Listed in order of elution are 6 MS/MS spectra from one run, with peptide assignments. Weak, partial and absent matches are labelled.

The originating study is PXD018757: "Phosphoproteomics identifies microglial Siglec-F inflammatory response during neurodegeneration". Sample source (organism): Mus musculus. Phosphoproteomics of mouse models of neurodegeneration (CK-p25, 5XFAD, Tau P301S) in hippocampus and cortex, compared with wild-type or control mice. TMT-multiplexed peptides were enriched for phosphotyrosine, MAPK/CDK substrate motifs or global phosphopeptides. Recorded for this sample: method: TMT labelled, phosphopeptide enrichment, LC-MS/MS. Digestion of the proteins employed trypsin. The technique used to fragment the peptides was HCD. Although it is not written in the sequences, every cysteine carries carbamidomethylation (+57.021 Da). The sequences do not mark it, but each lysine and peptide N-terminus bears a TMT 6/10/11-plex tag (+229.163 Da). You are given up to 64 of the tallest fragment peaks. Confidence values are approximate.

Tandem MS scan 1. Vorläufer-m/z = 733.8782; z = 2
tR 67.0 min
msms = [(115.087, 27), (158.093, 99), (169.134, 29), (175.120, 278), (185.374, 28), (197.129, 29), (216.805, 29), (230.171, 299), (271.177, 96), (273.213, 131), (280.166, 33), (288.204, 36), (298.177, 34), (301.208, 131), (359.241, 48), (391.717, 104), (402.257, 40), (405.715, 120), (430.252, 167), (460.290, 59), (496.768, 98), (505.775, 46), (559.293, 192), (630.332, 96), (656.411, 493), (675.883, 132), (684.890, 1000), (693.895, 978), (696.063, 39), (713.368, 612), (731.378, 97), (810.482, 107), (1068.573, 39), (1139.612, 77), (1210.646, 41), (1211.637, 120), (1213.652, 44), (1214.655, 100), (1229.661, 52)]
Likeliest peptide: AEEAT(ph)PVTALR (0.99)
Theoretical neutral mass: 1465.7381 Da | Backbone bonds with an ion: 9 of 10
Ions assigned: 158.093 -> y1-NH3, 169.134 -> int PV-CO, 175.120 -> y1, 197.129 -> int PV, 230.171 -> tag ion, 271.177 -> y2-NH3, 273.213 -> a1, 280.166 -> int PVT-H2O, 288.204 -> y2, 298.177 -> int PVT, 301.208 -> b1, 359.241 -> y3, 402.257 -> a2, 430.252 -> b2, 460.290 -> y4, 559.293 -> b3, 630.332 -> b4, 656.411 -> y6, 684.890 -> precursor-H3PO4²⁺, 713.368 -> b5-H3PO4, 810.482 -> y8-H3PO4, 1068.573 -> y10-H3PO4

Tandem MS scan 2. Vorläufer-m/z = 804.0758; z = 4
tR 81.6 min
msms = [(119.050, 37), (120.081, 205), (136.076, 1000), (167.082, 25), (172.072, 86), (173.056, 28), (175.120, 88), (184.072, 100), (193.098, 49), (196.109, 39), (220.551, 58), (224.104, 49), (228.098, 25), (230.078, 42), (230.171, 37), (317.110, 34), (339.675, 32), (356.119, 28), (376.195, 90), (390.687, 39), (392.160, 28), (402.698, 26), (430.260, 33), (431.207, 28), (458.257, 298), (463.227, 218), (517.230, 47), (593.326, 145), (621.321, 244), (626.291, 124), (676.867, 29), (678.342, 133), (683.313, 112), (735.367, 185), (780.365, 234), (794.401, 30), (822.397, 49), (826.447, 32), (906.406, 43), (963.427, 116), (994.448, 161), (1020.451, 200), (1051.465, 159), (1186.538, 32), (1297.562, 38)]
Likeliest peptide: GGGGYGGSGDGYNGFGNDGGYGGGS(ph)PGYSGGSR (0.99)
Theoretical neutral mass: 3212.2696 Da | Backbone bonds with an ion: 13 of 32 | Species: Mus musculus
Ions assigned: 120.081 -> imm F, 136.076 -> imm Y, 172.072 -> int NG, 173.056 -> int GD, 175.120 -> y1, 230.078 -> int ND, 230.171 -> tag ion, 317.110 -> int GSGD, 376.195 -> y4, 390.687 -> y8²⁺, 392.160 -> int GYNG, 430.260 -> a4, 458.257 -> b4, 463.227 -> y5, 593.326 -> a5, 621.321 -> b5, 626.291 -> y6, 678.342 -> b6, 683.313 -> y7, 735.367 -> b7, 780.365 -> y8, 794.401 -> a8, 822.397 -> b8, 906.406 -> y10-H3PO4, 963.427 -> y11-H3PO4, 994.448 -> b10, 1020.451 -> y12-H3PO4, 1051.465 -> b11, 1297.562 -> y15-H3PO4

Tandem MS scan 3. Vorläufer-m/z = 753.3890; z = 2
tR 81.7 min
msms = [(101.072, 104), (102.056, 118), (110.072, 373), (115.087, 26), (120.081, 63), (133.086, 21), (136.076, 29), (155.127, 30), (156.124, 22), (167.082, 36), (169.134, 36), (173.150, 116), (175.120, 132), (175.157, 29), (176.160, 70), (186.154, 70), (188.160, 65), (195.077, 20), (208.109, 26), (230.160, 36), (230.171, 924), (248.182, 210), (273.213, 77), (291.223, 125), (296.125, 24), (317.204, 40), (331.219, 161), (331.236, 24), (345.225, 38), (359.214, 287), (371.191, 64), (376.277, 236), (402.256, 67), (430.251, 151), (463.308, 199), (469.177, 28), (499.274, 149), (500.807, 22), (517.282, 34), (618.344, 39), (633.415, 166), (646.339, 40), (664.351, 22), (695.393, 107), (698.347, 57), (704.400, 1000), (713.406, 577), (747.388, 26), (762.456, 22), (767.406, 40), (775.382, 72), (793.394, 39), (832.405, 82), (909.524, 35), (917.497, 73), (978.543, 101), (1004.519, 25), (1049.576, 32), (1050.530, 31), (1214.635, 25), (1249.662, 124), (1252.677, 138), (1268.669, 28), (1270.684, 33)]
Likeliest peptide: EAS(ph)FEGISK (0.99)
Theoretical neutral mass: 1504.7580 Da | Backbone bonds with an ion: 7 of 8 | Species: Mus musculus
Ions assigned: 102.056 -> imm E, 120.081 -> imm F, 230.171 -> tag ion, 331.219 -> a1, 359.214 -> b1, 376.277 -> y1, 402.256 -> a2, 430.251 -> b2, 463.308 -> y2, 499.274 -> b3-H3PO4, 633.415 -> y4, 646.339 -> b4-H3PO4, 704.400 -> precursor-H3PO4²⁺, 762.456 -> y5, 775.382 -> b5-H3PO4, 832.405 -> b6-H3PO4, 909.524 -> y6, 978.543 -> y7-H3PO4, 1049.576 -> y8-H3PO4

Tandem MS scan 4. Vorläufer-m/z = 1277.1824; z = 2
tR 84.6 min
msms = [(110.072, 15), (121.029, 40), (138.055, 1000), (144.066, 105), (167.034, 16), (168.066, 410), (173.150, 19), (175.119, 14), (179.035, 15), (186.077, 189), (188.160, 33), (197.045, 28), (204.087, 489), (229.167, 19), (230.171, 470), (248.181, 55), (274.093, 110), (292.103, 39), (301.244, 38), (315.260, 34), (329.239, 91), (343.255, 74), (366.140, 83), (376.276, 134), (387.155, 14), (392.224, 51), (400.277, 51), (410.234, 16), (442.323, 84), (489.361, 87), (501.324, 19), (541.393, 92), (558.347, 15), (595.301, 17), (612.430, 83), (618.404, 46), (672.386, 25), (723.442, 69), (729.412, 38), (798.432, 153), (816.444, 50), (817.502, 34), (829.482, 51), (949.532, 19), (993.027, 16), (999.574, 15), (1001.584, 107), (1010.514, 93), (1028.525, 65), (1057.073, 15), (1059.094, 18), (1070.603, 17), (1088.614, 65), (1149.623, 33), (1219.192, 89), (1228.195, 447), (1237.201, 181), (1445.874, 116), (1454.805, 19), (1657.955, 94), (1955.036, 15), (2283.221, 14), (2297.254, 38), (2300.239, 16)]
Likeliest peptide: LGTGGGGS(ph)PDKSPSAQELK (0.99)
Theoretical neutral mass: 2552.3456 Da | Backbone bonds with an ion: 14 of 18 | Species: Mus musculus
Ions assigned: 230.171 -> tag ion, 315.260 -> a1, 343.255 -> b1, 376.276 -> y1, 400.277 -> b2, 489.361 -> y2, 501.324 -> b3, 558.347 -> b4, 618.404 -> y3, 672.386 -> b6, 723.442 -> y9²⁺, 729.412 -> b7, 798.432 -> b8-H3PO4, 817.502 -> y5, 829.482 -> y11²⁺, 949.532 -> y15-H3PO4²⁺, 1001.584 -> y7, 1010.514 -> b10-H3PO4, 1057.073 -> y18-H3PO4²⁺, 1070.603 -> y8-H2O, 1088.614 -> y8, 1228.195 -> precursor-H3PO4²⁺, 1445.874 -> y9, 1454.805 -> b12-H3PO4, 1657.955 -> y11

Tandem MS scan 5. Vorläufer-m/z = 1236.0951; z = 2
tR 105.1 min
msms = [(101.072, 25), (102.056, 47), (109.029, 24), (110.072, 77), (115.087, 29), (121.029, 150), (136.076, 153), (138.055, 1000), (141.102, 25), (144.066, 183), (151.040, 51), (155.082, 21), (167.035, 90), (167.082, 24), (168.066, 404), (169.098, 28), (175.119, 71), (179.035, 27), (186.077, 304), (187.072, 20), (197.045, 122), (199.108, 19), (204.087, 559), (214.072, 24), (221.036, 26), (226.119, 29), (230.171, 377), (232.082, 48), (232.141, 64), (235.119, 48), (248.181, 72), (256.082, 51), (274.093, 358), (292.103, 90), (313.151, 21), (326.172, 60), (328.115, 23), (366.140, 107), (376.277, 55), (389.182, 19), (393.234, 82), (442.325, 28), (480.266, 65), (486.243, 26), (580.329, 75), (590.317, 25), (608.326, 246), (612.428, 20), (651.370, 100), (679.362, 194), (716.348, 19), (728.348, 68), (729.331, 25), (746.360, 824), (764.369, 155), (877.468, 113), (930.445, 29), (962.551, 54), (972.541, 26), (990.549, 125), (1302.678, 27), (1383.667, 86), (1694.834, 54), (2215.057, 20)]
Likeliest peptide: YSQAPTLPSGAPLDPYGAGS(ph)GR (0.98)
Theoretical neutral mass: 2470.1733 Da | Backbone bonds with an ion: 8 of 21 | Species: Mus musculus
Ions assigned: 101.072 -> imm Q, 136.076 -> imm Y, 175.119 -> y1, 226.119 -> int GAP, 230.171 -> tag ion, 232.141 -> y2, 313.151 -> int PSGA, 326.172 -> int PLD, 389.182 -> int PYGA, 393.234 -> b1, 480.266 -> b2, 486.243 -> y6-H3PO4, 580.329 -> a3, 590.317 -> b3-H2O, 608.326 -> b3, 651.370 -> a4, 679.362 -> b4, 746.360 -> y8-H3PO4, 877.468 -> b6, 962.551 -> a7, 972.541 -> b7-H2O, 990.549 -> b7, 1383.667 -> y15-H3PO4

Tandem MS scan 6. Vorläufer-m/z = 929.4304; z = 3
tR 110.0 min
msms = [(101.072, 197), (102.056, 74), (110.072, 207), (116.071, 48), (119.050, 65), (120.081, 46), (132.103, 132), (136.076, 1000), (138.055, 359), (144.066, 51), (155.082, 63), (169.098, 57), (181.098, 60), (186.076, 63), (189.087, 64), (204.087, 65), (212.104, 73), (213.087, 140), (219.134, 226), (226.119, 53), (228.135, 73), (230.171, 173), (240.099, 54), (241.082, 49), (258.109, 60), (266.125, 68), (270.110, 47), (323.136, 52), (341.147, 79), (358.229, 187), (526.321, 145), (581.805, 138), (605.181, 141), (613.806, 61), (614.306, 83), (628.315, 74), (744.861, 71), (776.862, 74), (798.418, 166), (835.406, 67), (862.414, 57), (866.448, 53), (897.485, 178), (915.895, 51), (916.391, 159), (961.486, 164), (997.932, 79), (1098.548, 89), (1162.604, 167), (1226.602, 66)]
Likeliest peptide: M(ox)AEDGLVHQPCS(ph)PTYVVQETSL (0.80)
Ions assigned: 101.072 -> imm Q, 102.056 -> imm E, 110.072 -> imm H, 132.103 -> y1, 136.076 -> imm Y, 219.134 -> y2, 230.171 -> tag ion, 613.806 -> b9²⁺, 614.306 -> b9²⁺ isotope, 628.315 -> b4-CH4SO, 776.862 -> b12-H3PO4²⁺, 798.418 -> b6-CH4SO, 862.414 -> b6, 897.485 -> b7-CH4SO, 915.895 -> b14-H2O²⁺, 916.391 -> b14-NH3²⁺, 961.486 -> b7, 1098.548 -> b8, 1162.604 -> b9-CH4SO, 1226.602 -> b9